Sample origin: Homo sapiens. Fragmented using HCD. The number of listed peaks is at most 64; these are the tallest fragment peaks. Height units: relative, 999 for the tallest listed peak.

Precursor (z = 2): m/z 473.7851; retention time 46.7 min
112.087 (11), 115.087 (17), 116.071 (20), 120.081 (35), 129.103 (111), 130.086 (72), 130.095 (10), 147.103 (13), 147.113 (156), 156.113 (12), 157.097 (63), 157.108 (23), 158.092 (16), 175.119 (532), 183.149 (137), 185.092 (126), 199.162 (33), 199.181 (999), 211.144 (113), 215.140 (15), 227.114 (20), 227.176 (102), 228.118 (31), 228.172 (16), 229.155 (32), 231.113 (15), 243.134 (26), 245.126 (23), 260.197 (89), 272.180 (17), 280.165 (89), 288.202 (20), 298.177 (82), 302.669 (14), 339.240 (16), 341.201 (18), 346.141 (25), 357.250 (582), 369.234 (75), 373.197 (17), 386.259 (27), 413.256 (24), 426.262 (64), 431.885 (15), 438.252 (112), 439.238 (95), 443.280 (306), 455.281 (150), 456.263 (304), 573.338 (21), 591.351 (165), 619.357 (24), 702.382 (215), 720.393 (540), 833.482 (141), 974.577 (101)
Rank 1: LLEFSPLK [99%]
Monoisotopic mass: 945.5535 Da
Precursor error: +2.2 ppm
Bonds covered: 6 of 7
Neutral mass: 945.556 Da
Fragment matches:
- 199.181: a2
- 357.250: y3
- 720.393: y6
- 702.382: y6-H2O
- 591.351: y5
- 147.113: y1
- 833.482: y7
- 183.149: int PL-CO
- 185.092: int SP
- 211.144: int PL
- 129.103: y1-H2O
- 227.176: b2
- 260.197: y2
- 280.165: int SPL-H2O
- 298.177: int SPL
- 130.086: y1-NH3
- 157.097: int SP-CO
- 120.081: F immonium
- 243.134: int LE
- 573.338: y5-H2O
- 339.240: y3-H2O
- 215.140: int LE-CO